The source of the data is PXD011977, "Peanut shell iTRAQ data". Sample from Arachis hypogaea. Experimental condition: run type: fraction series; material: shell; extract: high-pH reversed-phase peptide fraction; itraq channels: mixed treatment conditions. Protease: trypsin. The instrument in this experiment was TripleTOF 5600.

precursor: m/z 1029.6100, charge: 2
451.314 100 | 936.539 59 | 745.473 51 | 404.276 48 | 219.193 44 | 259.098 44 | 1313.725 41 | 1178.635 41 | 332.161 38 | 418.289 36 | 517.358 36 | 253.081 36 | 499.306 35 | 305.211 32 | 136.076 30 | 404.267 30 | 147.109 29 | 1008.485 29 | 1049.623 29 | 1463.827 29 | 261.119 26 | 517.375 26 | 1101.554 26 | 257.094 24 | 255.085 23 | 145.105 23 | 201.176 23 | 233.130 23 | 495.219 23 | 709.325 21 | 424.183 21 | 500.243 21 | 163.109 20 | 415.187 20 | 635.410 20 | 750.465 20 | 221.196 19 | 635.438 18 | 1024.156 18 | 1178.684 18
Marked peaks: 499.306: y5; 1101.554: y12; 1313.725: y14; 404.276: b1; 517.358: b2; 745.473: b4; 305.211: cleaved tag
Plausible peptides: {"(+304.21)-VLLDIVSASANATPGLGR": "highly likely"}
Calculated monoisotopic mass: 2057.1788 Da
Precursor mass error: +13.0 ppm
Share of listed intensity explained: 22%
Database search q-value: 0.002
Measured neutral mass: 2057.205 Da